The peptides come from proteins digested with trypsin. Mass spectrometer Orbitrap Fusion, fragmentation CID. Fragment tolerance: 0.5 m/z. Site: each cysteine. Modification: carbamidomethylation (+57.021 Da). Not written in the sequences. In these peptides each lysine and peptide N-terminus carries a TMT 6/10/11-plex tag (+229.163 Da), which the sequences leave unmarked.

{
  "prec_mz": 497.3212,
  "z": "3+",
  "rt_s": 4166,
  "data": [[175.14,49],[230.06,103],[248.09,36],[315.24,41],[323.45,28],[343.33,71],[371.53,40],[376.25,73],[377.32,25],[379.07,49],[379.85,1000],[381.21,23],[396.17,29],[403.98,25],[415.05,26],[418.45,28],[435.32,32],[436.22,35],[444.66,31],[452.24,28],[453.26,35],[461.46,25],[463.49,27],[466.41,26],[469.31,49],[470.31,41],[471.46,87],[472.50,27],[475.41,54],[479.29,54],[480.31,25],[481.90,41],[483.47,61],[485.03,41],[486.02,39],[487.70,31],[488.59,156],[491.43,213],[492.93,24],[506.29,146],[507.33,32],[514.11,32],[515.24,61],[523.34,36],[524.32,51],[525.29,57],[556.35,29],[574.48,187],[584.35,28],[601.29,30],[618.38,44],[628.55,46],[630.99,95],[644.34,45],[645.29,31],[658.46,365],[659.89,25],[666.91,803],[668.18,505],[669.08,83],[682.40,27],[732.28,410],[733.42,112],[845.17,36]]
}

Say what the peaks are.
y1 175.14, y4^2 379.85, y7^2 574.48, b1 343.33, b2 506.29, b4 732.28, b7^2 658.46, a1 315.24, precursor-H2O^3 491.43, b2 iso1 507.33, b4 iso1 733.42

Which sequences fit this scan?
IYPELLKR
Confidence in the match: firm
Not ruled out: none

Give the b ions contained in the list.
b1, b2, b4 and b7.

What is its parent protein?
Dynein axonemal assembly factor 5 (DNAAF5, Q86Y56), residues 744 to 751.

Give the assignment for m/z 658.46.
The peak at m/z 658.46 is the ion b7^2, which here means the first 7 residues (IYPELLK), charge 2+.